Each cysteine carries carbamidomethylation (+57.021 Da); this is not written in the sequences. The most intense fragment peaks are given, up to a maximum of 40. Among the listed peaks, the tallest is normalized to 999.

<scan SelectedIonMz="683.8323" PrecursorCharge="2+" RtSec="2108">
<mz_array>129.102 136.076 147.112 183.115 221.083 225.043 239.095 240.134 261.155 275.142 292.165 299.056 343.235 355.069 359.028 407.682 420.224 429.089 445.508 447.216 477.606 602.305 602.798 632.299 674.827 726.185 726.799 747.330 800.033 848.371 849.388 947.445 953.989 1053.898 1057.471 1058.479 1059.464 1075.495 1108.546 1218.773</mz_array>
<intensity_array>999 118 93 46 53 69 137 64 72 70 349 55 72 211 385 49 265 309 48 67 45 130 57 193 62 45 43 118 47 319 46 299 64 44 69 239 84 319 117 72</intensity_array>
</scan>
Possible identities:
  YKQVTN[Deamidated]GQGENK, probability 0.98
Modifications: deamidation on N6; Molecular formula: C57H91N17O22; Monoisotopic mass: 1365.6525 Da; Matched intensity: 64%; Bonds covered: 9 of 11; Protein match: C-Jun-amino-terminal kinase-interacting protein 4 (SPAG9, O60271); Neutral mass: 1365.650 Da
Fragment matches:
y1 147.112
y2 261.155
y4 447.216
y6 632.299
y7 747.330
y8 848.371
y9 947.445
y10 1075.495
y11++ 602.305
b2 292.165
b3 420.224
y1-H2O 129.102
y10-H2O 1057.471
y10-NH3 1058.479
b2-NH3 275.142
precursor-H2O++ 674.827
Imm-Y 136.076

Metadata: Sample: Homo sapiens. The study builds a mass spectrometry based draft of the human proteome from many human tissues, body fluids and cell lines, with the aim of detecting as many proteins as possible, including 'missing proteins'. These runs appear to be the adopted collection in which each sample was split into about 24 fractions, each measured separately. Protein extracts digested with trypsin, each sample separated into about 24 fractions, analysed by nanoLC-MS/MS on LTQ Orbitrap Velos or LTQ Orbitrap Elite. Peptides were generated by digestion with trypsin. Tandem mass spectra were obtained by HCD.